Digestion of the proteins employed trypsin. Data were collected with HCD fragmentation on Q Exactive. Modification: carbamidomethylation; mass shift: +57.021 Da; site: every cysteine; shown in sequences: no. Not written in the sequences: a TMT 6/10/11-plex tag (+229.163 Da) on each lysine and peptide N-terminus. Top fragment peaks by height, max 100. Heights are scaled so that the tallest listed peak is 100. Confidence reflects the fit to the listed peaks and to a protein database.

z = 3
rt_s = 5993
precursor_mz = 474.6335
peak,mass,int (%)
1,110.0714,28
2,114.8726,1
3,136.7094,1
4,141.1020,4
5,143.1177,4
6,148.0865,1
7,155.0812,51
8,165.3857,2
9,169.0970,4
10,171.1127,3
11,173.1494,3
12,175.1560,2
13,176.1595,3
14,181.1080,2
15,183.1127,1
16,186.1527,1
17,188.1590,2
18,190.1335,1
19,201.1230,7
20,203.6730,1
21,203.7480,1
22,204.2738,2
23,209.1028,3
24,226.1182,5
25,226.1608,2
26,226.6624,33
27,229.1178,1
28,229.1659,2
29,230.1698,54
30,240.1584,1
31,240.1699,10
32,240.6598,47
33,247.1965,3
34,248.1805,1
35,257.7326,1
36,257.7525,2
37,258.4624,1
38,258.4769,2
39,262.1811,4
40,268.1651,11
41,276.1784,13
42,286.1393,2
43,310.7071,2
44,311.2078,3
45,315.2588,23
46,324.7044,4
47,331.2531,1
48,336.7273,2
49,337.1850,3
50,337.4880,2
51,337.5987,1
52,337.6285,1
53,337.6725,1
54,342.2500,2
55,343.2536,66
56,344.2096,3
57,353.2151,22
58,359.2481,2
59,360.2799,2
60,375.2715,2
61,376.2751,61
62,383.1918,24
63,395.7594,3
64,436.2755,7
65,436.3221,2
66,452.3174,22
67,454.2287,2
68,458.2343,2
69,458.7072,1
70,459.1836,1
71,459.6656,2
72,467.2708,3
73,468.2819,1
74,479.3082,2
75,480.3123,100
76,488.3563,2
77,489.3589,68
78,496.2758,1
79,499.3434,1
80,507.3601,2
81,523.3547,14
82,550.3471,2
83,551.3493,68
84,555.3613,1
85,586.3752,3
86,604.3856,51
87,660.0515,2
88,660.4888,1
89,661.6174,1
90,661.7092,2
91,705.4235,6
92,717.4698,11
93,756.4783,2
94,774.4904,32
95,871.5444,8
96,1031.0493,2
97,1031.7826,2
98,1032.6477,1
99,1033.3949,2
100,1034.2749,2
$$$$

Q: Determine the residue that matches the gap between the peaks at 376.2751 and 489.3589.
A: The spacing of 113.0838 matches leucine or isoleucine (L/I), whose residue mass is 113.0841.

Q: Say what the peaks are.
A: b2 = 480.3123; y2 = 489.3589; b3 = 551.3493; b1 = 343.2536; y1 = 376.2751; whole tag = 230.1698; y3 = 604.3856; int(PG) = 155.0812; b2++ = 240.6598; y5 = 774.4904; Imm-H = 110.0714; int(PGLD) = 383.1918; a1 = 315.2588; b5++ = 353.2151; a2 = 452.3174; a3 = 523.3547; b3++ = 276.1784; y4 = 717.4698; int(PGL) = 268.1651; y6 = 871.5444; y6++ = 436.2755; int(LD-CO) = 201.1230; b5 = 705.4235; int(APG) = 226.1182; b4++ = 324.7044; int(AP-CO) = 141.1020; int(AP) = 169.0970; int(GL-CO) = 143.1177; y3-H2O = 586.3752; b5-H2O++ = 344.2096; b7++ = 467.2708; int(HA) = 209.1028; int(GL) = 171.1127; int(HA-CO) = 181.1080; int(GLD) = 286.1393; y1-NH3 = 359.2481; y5-H2O = 756.4783; int(PGLDL) = 496.2758; int(LD) = 229.1178

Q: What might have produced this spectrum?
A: LHAPGLDLK, 99%

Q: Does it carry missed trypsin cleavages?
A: It has none.

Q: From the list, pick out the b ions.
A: b1, b2, b3, b4, b5 and b7.

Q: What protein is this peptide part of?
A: AHNAK nucleoprotein (Ahnak, E9Q616), residues 5104 to 5112.